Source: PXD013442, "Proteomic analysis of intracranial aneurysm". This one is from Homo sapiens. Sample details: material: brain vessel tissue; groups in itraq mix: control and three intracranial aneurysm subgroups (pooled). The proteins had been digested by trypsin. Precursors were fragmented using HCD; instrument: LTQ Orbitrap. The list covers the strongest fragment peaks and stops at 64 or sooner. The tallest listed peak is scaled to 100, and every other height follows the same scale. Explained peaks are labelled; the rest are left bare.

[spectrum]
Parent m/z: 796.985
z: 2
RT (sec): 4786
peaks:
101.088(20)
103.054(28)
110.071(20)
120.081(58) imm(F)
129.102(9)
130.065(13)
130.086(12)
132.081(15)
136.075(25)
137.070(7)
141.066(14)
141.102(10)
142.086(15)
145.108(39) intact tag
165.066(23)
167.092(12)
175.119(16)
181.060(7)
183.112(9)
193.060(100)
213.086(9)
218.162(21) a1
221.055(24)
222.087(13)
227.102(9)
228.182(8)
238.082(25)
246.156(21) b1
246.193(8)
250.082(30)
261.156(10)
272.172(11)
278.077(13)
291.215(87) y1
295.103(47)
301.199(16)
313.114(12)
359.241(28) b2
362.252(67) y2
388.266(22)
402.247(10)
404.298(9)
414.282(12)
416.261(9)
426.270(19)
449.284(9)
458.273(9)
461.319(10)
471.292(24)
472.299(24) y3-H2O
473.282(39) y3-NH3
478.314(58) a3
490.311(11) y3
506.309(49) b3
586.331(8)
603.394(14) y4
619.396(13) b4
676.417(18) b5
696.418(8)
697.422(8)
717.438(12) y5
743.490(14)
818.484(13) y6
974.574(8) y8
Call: [iTRAQ4plex]-TLFLGVTNLQAK[iTRAQ4plex] [high, 99%]
Modified residues: an iTRAQ 4-plex tag on the N-terminus and an iTRAQ 4-plex tag on K12 | Theoretical neutral mass: 1591.9541 Da | Share of listed intensity explained: 43% | Bonds covered: 11 of 11 | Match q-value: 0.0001 | Precursor neutral mass: 1591.955 Da